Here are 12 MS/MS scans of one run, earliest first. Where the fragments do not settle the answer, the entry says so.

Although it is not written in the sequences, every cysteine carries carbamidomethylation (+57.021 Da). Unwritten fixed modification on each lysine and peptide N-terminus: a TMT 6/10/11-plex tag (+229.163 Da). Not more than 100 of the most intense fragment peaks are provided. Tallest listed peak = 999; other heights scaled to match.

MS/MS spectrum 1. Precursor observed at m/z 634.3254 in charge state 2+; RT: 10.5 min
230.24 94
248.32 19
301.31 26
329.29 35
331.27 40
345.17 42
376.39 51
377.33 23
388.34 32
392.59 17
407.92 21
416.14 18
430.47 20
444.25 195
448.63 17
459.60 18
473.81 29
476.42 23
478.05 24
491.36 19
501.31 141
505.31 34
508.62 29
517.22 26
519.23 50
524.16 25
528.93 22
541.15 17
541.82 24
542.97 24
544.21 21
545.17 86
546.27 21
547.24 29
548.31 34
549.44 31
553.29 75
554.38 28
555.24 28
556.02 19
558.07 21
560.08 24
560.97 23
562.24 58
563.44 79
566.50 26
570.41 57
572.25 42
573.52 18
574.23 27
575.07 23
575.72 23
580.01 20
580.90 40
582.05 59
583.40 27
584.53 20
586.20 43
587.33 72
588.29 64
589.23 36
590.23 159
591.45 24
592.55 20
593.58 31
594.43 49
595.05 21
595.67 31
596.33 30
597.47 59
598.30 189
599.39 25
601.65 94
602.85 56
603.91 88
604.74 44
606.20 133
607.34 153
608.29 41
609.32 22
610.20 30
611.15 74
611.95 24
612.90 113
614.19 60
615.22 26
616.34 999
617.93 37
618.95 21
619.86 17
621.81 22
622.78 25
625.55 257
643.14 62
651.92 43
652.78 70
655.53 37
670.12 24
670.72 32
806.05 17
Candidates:
- M[Oxidation]QM[Oxidation]DGLRR (45%)
Neutral mass: 1266.636 Da
Identified fragments: {"y2": 331.27, "y3": 444.25, "y4": 501.31, "y5": 616.34, "b2": 505.31, "y5-18": 598.30, "precursor-18(2+)": 625.55}

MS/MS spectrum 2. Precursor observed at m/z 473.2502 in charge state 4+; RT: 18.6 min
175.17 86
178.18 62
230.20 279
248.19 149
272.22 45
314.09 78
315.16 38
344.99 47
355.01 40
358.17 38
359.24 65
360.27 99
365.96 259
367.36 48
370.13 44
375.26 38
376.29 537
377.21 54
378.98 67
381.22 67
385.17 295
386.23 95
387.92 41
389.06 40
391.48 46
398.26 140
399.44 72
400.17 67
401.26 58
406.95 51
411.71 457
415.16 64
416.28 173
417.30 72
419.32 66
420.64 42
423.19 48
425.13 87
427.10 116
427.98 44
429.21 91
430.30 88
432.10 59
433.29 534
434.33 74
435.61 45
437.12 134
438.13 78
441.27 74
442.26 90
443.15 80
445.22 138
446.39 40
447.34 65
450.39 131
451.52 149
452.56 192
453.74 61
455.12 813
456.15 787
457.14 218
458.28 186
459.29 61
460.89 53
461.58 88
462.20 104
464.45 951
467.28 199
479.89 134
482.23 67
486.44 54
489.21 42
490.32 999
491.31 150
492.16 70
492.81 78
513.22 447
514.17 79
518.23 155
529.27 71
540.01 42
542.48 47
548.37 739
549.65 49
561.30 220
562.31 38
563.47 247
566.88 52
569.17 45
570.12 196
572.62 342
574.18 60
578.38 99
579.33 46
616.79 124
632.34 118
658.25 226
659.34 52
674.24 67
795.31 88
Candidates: no reliable match
Neutral mass: 1888.972 Da

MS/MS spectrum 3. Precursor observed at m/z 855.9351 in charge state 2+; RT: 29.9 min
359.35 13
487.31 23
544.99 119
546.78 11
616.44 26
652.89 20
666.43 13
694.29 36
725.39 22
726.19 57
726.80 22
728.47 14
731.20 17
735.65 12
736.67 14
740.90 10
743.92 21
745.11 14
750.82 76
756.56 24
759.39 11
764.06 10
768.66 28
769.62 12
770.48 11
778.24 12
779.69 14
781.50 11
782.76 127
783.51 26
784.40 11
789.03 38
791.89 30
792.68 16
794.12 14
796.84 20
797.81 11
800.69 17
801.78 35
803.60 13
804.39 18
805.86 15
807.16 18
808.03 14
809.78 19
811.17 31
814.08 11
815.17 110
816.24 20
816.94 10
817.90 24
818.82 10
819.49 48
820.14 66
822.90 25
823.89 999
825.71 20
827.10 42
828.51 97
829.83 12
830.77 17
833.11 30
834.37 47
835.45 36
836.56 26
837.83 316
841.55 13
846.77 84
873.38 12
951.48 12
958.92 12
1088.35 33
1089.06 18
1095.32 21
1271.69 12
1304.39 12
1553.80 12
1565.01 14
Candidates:
- EQEKDSEM[Oxidation]LQ (90%)
Mass error: +0.5 ppm
Neutral mass: 1709.856 Da
Residues the ladder does not order: E1-Q2, K4-D5, S6-L9
Identified fragments: {"b2": 487.31, "b3": 616.44, "b5(2+)": 544.99, "b9(2+)": 782.76, "precursor-18(2+)": 846.77}

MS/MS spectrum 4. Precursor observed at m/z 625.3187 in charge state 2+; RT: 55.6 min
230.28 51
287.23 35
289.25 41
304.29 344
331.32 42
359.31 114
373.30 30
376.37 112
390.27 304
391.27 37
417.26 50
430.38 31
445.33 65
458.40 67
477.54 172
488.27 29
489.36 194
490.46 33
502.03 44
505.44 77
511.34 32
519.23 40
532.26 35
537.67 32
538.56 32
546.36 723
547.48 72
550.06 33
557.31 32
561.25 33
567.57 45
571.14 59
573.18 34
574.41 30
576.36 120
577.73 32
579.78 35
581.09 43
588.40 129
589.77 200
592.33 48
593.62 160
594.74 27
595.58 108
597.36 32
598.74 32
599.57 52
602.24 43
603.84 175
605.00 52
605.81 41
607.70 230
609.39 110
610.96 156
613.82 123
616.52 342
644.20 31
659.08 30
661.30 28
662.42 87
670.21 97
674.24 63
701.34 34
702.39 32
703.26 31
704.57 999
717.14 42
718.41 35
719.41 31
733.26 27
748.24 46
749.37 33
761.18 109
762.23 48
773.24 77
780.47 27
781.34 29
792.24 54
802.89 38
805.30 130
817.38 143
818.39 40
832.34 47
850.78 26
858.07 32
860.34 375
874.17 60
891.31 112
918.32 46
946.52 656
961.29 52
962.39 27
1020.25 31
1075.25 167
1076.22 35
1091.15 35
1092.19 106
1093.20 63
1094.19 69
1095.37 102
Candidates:
- EVMDLEER (85%)
Mass error: +0.4 ppm
Neutral mass: 1248.623 Da
Residues the ladder does not order: E7-R8
Identified fragments: {"y2": 304.29, "y4": 546.36, "y5": 661.30, "y7": 891.31, "b1": 359.31, "b2": 458.40, "b4": 704.57, "b5": 817.38, "b6": 946.52, "y2-17": 287.23, "a2": 430.38, "precursor-18(2+)": 616.52, "y4 isotope": 547.48, "b5 isotope": 818.39}

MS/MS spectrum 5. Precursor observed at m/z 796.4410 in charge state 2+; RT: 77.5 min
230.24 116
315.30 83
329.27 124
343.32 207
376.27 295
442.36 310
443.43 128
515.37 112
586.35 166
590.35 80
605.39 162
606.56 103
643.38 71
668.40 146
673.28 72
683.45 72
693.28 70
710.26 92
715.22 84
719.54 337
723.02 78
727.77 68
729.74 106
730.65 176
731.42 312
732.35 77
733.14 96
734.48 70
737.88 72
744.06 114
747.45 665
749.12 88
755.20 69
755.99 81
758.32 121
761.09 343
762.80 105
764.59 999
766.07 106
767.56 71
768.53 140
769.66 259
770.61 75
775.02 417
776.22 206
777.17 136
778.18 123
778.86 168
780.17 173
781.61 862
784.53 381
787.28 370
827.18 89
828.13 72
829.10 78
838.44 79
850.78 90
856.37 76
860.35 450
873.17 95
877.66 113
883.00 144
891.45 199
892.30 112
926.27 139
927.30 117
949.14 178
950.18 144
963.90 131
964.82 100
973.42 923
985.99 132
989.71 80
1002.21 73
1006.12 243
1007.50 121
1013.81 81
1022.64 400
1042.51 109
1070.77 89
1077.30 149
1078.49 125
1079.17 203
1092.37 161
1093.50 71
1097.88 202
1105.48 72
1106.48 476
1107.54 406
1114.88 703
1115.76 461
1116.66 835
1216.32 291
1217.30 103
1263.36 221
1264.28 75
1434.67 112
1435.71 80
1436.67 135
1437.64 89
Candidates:
- VWAGTEEVDK (90%)
Mass error: +1.0 ppm
Neutral mass: 1590.867 Da
Residues the ladder does not order: V8-D9
Identified fragments: {"y1": 376.27, "y3": 590.35, "y6": 949.14, "y7": 1006.12, "y8": 1077.30, "y9": 1263.36, "b3": 586.35, "b4": 643.38, "b5": 744.06, "b6": 873.17, "b7": 1002.21, "b9": 1216.32, "precursor-18(2+)": 787.28, "y8 isotope": 1078.49, "b9 isotope": 1217.30, "y9 isotope": 1264.28}

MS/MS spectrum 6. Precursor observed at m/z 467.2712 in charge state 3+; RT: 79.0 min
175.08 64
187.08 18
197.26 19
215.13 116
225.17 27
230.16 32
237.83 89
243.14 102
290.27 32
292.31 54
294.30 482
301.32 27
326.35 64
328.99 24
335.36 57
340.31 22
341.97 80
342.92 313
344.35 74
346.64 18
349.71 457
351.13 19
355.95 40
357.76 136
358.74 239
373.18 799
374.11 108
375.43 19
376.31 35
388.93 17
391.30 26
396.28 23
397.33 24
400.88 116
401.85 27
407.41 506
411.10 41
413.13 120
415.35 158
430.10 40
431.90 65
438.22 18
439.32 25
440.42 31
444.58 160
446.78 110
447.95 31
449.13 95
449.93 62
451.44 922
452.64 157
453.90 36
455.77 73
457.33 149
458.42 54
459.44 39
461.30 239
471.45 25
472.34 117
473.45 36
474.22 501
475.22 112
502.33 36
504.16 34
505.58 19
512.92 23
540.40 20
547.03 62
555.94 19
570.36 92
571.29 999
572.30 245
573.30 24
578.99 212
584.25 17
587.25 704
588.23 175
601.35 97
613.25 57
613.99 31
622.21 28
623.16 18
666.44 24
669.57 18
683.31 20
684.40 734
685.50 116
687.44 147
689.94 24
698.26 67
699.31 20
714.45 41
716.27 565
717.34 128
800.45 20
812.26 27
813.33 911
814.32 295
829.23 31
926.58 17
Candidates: unknown
Neutral mass: 1398.792 Da

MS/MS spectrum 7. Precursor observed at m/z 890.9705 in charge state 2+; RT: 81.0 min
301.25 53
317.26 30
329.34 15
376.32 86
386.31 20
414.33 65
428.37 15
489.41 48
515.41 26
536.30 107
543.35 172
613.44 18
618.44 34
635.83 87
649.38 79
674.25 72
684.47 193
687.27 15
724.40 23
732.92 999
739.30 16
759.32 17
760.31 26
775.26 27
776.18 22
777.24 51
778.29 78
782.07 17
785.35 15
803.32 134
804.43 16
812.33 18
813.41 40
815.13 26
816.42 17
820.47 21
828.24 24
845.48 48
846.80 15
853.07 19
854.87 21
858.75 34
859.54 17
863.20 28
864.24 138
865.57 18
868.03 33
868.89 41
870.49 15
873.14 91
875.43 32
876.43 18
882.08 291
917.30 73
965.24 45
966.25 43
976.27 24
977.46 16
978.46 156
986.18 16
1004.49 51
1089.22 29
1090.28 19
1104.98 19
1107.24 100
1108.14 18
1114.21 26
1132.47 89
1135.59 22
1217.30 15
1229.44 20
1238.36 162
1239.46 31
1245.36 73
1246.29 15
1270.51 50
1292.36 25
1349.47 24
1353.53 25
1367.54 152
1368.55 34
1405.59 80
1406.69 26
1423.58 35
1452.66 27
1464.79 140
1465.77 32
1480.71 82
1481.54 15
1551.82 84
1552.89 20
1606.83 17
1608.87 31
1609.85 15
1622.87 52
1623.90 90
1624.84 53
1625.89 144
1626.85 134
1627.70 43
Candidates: no reliable match
Neutral mass: 1779.926 Da

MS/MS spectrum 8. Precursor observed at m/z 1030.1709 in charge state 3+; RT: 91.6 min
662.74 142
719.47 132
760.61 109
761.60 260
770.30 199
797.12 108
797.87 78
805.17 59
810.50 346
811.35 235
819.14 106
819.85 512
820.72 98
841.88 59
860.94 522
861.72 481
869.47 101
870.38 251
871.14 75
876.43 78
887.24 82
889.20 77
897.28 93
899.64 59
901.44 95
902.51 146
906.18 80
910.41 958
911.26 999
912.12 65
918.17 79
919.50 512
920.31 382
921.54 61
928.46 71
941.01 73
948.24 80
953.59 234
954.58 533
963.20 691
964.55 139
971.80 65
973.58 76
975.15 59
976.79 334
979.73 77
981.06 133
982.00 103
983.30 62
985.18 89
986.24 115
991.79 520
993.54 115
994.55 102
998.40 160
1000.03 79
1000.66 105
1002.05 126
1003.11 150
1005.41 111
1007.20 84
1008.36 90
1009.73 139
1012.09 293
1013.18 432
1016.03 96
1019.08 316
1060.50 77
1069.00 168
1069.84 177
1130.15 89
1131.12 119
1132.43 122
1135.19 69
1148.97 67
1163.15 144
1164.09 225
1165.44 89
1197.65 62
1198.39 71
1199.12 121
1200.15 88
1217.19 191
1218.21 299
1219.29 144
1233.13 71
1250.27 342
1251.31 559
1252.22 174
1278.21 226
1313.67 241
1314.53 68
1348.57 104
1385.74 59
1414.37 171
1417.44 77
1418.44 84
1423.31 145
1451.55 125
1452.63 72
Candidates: unassigned
Neutral mass: 3087.491 Da

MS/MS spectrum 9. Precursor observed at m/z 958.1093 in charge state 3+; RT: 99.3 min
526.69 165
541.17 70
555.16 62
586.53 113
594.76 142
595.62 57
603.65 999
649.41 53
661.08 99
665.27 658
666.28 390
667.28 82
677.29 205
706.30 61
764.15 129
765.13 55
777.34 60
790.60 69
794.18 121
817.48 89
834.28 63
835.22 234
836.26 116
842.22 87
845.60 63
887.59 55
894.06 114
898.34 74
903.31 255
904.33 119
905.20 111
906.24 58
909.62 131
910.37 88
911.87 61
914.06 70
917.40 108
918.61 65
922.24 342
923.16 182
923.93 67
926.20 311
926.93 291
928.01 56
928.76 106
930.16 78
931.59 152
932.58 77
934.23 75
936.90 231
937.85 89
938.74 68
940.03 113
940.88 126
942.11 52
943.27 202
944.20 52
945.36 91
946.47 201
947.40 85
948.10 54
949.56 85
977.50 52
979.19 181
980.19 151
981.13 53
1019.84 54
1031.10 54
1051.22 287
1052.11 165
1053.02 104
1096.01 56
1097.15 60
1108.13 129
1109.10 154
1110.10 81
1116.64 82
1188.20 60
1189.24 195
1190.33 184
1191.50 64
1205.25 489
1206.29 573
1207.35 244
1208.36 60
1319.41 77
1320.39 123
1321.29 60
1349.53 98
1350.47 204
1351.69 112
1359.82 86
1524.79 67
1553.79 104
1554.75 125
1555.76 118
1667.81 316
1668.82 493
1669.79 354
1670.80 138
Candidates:
- GNFESASGPLCGFNPGPCEPGAQHR (99%)
Mass error: +1.4 ppm
Neutral mass: 2871.306 Da
Residues the ladder does not order: G1-E4, P9-L10, C11-F13, P17-C18, P20-R25
Identified fragments: {"y6": 665.27, "y7": 794.18, "y9": 1051.22, "y10": 1108.13, "y11": 1205.25, "y11(2+)": 603.65, "y12": 1319.41, "y15(2+)": 842.22, "b4": 677.29, "b5": 764.15, "b6": 835.22, "b7": 922.24, "b8": 979.19, "b10": 1189.24, "b14": 1667.81, "b14(2+)": 834.28, "b11 or b24(2+)": 1349.53, "b5 isotope": 765.13, "b6 isotope": 836.26, "b7 isotope": 923.16, "y9 isotope": 1052.11, "b10 isotope": 1190.33}

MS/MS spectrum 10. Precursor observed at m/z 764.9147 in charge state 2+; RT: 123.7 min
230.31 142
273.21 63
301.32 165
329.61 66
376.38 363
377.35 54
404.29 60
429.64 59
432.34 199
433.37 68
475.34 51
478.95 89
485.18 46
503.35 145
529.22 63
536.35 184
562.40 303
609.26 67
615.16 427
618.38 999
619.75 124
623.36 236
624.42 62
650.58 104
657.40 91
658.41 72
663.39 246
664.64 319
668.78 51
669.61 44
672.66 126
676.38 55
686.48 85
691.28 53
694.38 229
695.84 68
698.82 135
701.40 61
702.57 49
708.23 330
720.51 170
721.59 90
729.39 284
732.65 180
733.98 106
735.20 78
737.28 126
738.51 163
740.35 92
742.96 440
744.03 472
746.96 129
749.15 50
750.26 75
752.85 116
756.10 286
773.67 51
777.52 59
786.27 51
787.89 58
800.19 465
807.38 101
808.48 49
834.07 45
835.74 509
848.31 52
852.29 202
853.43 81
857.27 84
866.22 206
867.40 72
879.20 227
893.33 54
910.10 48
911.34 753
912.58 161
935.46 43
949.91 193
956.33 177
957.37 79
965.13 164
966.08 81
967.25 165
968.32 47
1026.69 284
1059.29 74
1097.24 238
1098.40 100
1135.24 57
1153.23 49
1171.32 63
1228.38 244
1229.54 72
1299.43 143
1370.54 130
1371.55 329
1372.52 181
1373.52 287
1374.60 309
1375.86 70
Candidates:
- AMADFTTWK (99%)
Mass error: -0.8 ppm
Neutral mass: 1527.815 Da
Residues the ladder does not order: F5-T6
Identified fragments: {"y1": 376.38, "y2": 562.40, "y3": 663.39, "y5": 911.34, "y6": 1026.69, "y8": 1228.38, "y8(2+)": 615.16, "b1": 301.32, "b2": 432.34, "b3": 503.35, "b4": 618.38, "b6": 866.22, "b3-18": 485.18, "b6-18": 848.31, "a1": 273.21, "a2": 404.29, "a3": 475.34, "precursor-18(2+)": 756.10, "y1 isotope": 377.35, "b2 isotope": 433.37, "b6 isotope": 867.40, "y8 isotope": 1229.54}

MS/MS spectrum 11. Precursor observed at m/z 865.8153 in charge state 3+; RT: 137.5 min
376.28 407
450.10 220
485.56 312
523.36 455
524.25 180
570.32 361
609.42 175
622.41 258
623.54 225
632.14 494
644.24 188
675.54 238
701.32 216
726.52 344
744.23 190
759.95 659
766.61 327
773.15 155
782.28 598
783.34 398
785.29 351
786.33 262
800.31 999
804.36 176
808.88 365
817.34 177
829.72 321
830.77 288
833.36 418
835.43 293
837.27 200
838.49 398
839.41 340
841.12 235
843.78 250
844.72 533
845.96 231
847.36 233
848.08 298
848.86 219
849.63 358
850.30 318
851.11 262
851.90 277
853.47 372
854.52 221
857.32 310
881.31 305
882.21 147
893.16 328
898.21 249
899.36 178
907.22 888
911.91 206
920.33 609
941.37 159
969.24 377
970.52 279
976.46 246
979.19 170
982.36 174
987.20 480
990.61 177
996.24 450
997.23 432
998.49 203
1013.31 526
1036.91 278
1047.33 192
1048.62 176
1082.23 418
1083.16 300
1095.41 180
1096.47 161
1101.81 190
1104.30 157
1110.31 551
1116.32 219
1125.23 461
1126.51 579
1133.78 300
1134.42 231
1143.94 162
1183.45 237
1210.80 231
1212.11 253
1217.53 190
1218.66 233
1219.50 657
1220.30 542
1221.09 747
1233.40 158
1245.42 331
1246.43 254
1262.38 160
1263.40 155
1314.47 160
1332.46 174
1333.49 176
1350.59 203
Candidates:
- DSPDEFPVYVGINEAKK (90%)
Mass error: +1.5 ppm
Neutral mass: 2594.424 Da
Residues the ladder does not order: S2-D4, P7-V10, G11-K16
Identified fragments: {"y1": 376.28, "y7(2+)": 609.42, "y11(2+)": 838.49, "y12(2+)": 911.91, "y13(2+)": 976.46, "y16(2+)": 1126.51, "b4": 644.24, "b6": 920.33}

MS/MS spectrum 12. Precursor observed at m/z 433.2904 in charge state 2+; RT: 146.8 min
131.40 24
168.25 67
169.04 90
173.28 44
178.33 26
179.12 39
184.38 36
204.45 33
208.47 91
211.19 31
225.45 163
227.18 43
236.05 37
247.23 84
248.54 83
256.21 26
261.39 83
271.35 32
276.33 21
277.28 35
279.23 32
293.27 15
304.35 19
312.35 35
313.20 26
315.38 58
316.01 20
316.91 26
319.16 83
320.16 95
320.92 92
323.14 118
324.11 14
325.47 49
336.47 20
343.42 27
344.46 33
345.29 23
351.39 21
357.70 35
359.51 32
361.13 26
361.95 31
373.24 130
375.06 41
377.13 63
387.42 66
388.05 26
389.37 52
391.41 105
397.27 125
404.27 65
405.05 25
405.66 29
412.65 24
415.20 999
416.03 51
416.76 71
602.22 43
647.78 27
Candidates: not identified
Neutral mass: 864.566 Da

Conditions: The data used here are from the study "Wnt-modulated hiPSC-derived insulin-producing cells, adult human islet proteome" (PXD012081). Taxonomy: Homo sapiens. Sample details: run type: fraction series; material: hiPSC-derived pancreatic endocrine cells and adult pancreatic islets (mixed in TMT pool); extract: basic pH reversed-phase peptide fraction. The proteins had been digested by trypsin. The mass spectrometer used was Orbitrap Fusion, with CID as the fragmentation method. Low-resolution MS/MS; allow 0.5 m/z on fragment masses.